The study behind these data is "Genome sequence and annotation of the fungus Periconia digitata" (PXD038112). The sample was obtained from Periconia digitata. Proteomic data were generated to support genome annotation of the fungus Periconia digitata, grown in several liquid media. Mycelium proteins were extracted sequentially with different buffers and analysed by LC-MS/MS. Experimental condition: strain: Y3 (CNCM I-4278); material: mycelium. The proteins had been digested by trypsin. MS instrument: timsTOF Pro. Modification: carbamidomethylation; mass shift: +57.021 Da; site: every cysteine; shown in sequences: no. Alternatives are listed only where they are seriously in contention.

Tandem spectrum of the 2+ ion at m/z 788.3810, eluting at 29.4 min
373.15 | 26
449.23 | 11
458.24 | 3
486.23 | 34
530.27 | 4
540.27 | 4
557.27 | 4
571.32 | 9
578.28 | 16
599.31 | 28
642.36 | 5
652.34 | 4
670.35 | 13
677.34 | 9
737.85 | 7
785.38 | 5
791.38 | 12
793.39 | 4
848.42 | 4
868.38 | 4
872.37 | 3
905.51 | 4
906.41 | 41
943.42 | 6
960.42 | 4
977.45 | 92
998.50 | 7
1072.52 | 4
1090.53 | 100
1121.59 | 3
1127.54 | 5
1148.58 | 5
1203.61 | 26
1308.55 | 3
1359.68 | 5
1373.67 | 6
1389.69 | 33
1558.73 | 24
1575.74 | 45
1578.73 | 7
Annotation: b3+ (373.15), y4+ (449.23), a4+ (458.24), b4+ (486.23), a5+ (571.32), y5+ (578.28), b5+ (599.31), a6+ (642.36), b6-H2O+ (652.34), b6+ (670.35), y6+ (677.34), b7+ (785.38), y7+ (791.38), y8+ (906.41), y9-NH3+ (960.42), y9+ (977.45), b9+ (998.50), y10-H2O+ (1072.52), y10+ (1090.53), b10+ (1127.54), y11+ (1203.61), y12+ (1389.69)
Ranking: {"GEWILADNVESQSK": "high"}
Elemental formula: C68H106N18O25
Bond coverage: 9 of 13
Protein: Uncharacterized protein (PDIGIT_LOCUS2827, A0A9W4U693)
Species: Periconia digitata
Order not fixed by the main ion series: G1-E2, S11-K14